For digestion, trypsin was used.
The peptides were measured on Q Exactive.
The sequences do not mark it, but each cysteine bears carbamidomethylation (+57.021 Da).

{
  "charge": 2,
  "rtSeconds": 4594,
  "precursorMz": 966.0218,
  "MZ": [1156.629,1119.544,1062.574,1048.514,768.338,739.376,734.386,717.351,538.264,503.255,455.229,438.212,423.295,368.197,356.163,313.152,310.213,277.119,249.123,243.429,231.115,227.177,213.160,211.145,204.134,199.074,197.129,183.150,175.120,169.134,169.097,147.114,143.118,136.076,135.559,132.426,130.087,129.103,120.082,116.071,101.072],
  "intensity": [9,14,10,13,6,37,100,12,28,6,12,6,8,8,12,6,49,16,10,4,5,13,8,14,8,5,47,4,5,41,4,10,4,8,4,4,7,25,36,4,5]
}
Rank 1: EFPVLLLAGAADPVGNYGK
Conf.: 90%
Competing matches: none
Mods: none; Calculated mass: 1930.0200 Da; Error: +4.7 ppm; Bonds covered: 7 of 18; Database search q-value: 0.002; From protein: Hydrolase, alpha/beta domain protein (FUT82_13845, A0A0B7GUP8); Observed mass: 1930.029 Da
Fragment ions:
ion	m/z
y1	147.11
y2	204.13
y5	538.26
y7	734.39
y11	1048.51
y12	1119.54
b2	277.12
y1-H2O	129.10
y1-NH3	130.09
y7-NH3	717.35
b3-H2O	356.16
b4-H2O	455.23
a2	249.12
internal PV-CO	169.13
internal PV	197.13
internal VL	213.16
internal LL	227.18
internal PVL	310.21
internal PVGN	368.20
internal PVLL	423.30
immonium F	120.08
immonium Y	136.08